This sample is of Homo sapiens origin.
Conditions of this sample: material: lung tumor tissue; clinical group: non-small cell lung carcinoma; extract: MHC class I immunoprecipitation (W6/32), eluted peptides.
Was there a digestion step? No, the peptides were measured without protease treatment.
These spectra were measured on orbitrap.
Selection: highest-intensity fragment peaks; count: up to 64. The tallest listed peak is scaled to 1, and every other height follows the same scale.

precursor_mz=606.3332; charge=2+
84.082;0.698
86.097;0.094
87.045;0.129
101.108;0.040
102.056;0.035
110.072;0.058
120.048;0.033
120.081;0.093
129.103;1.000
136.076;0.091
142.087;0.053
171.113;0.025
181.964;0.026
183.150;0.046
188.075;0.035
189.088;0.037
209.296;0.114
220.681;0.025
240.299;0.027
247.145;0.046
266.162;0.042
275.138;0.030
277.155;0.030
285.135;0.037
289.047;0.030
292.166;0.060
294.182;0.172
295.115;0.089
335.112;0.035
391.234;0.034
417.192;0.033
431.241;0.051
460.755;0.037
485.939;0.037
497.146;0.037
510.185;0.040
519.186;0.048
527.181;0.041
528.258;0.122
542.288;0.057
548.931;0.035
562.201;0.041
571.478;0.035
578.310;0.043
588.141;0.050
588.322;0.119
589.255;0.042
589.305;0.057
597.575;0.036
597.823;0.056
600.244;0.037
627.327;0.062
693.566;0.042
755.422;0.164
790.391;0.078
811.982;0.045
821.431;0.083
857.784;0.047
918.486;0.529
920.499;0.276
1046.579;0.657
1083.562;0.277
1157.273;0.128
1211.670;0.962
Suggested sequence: KYVKDFHKF [99%]
PTMs: none
Molecular formula: C60H86N14O13
Error: +1.6 ppm
Intensity explained: 46%
Bonds covered: 7 of 8
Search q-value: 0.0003
From protein: Zinc finger protein 724 (ZNF724, A8MTY0)
Neutral mass: 1210.652 Da
Residues whose order the peaks leave open: K4-D5
Identified fragments:
- 294.182: y2
- 431.241: y3
- 578.310: y4
- 821.431: y6
- 920.499: y7
- 460.755: y7++
- 1083.562: y8
- 542.288: y8++
- 292.166: b2
- 391.234: b3
- 918.486: b7
- 1046.579: b8
- 277.155: y2-NH3
- 275.138: b2-NH3
- 101.108: a1
- 597.823: parent-NH3++
- 528.258: int KDFH
- 84.082: imm K-NH3
- 110.072: imm H
- 120.081: imm F
- 136.076: imm Y